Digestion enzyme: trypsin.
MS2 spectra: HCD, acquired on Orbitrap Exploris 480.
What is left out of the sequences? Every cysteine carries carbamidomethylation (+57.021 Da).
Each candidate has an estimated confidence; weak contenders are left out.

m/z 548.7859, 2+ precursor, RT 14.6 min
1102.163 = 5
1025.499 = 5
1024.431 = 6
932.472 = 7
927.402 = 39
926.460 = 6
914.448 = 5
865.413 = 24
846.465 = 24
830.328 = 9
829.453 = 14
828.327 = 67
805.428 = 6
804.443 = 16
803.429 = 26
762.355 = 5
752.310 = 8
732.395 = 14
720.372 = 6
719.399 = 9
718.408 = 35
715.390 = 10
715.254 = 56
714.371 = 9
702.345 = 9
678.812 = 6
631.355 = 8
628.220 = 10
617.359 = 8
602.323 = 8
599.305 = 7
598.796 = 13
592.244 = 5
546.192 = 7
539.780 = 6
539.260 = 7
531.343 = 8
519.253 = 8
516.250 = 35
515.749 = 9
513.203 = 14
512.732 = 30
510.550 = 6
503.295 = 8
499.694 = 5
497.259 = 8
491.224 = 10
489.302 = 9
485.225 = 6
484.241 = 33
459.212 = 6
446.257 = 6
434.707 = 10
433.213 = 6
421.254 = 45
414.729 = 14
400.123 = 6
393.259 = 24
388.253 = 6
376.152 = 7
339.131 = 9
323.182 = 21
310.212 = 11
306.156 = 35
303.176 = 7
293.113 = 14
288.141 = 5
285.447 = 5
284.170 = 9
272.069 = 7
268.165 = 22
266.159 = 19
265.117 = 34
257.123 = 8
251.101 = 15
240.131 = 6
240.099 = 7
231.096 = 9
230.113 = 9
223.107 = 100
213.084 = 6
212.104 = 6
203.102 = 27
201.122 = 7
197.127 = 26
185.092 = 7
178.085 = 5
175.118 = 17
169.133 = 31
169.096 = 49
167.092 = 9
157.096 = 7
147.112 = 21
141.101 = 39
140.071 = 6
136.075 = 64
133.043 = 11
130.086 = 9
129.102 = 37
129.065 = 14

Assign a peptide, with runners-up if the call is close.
{"SYQTQTQLK": 0.99}

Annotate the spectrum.
y1-H2O (129.10); y1-NH3 (130.09); Imm-Y (136.08); y1 (147.11); a2 (223.11); b2 (251.10); y3 (388.25); y7-H2O++ (414.73); y4 (489.30); parent-H2O++ (539.78); y5 (617.36); y6 (718.41); y7 (846.47)

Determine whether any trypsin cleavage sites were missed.
No missed cleavages.